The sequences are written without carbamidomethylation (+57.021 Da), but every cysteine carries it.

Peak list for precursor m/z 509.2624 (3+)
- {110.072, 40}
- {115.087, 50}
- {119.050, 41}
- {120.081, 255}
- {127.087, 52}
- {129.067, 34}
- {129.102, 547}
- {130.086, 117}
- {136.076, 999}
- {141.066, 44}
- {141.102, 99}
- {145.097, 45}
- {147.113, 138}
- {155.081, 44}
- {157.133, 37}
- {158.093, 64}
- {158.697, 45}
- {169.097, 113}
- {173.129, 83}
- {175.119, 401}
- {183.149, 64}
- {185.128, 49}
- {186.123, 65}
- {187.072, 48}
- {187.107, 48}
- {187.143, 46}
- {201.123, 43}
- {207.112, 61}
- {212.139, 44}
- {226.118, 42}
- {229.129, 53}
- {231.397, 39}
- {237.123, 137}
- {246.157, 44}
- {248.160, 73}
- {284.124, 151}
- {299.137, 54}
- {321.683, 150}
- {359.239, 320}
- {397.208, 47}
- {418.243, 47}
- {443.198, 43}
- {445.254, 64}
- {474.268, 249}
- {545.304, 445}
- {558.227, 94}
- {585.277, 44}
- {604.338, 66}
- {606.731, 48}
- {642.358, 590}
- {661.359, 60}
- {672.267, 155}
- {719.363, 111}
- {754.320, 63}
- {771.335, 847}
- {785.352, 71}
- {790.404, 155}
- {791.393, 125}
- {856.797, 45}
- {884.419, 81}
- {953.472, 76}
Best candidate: VNDRNGDLPADIAR
Match confidence: 0.50
Next best: VNDRNGDIPADIAR, probability 0.50
Leucine and isoleucine cannot be told apart here.
Measured neutral mass: 1524.765 Da
Fragment assignments (top candidate):
175.119,y1
246.157,y2
359.239,y3
474.268,y4
545.304,y5
642.358,y6
321.683,y6²⁺
771.335,b7
884.419,b8
158.093,y1-NH3
229.129,y2-NH3
754.320,b7-NH3
186.123,a2
141.102,int. PA-CO
157.133,int. IA-CO
169.097,int. PA
185.128,int. IA
187.072,int. AD
284.124,int. PAD
397.208,int. DLPA
443.198,int. DRNG

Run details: The peptides result from digestion with trypsin. Setup: Q Exactive, HCD.